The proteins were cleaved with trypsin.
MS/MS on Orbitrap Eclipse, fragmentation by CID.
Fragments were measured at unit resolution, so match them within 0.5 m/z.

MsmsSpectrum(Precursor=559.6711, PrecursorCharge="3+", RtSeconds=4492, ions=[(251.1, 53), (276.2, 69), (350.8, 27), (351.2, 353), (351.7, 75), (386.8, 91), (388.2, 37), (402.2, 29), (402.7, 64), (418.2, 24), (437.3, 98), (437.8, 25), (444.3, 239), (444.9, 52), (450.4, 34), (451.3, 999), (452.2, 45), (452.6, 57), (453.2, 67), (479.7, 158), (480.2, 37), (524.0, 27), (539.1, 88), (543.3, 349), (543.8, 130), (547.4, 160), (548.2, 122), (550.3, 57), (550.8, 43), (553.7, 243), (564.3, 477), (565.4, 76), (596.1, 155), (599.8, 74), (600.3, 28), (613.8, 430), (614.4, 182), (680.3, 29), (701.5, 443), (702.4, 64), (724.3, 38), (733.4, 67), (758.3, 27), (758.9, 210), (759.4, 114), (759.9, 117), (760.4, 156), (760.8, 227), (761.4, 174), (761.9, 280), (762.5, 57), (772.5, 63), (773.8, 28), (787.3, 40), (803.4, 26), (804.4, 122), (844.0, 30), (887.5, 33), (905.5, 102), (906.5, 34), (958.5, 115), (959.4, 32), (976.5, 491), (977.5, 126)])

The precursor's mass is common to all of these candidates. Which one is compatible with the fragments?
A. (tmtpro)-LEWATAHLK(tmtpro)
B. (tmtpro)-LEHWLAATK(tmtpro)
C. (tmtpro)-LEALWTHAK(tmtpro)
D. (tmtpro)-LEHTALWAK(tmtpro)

Candidate A, (tmtpro)-LEWATAHLK(tmtpro). Matched b and y ion counts: 14 for A, 5 for B, 6 for C and 5 for D.

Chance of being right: 0.99
Peaks accounted for:
  451.3 y1
  976.5 b6
  564.3 y2
  701.5 y3
  613.8 b8++
  351.2 y3++
  553.7 prec-H2O+++
  444.3 b5-H2O++
  547.4 b2 or y2-NH3
  479.7 b6-H2O++
  977.5 b6 isotope
  804.4 b4
  958.5 b6-H2O
  905.5 b5
  437.3 y5++
  386.8 y4++
  565.4 y2 isotope
  733.4 b3
  453.2 b5++
  702.4 y3 isotope
  402.7 b4++
  772.5 y4
  452.2 y1 isotope
  906.5 b5 isotope
  887.5 b5-H2O
  959.4 b6-H2O isotope
  418.2 b1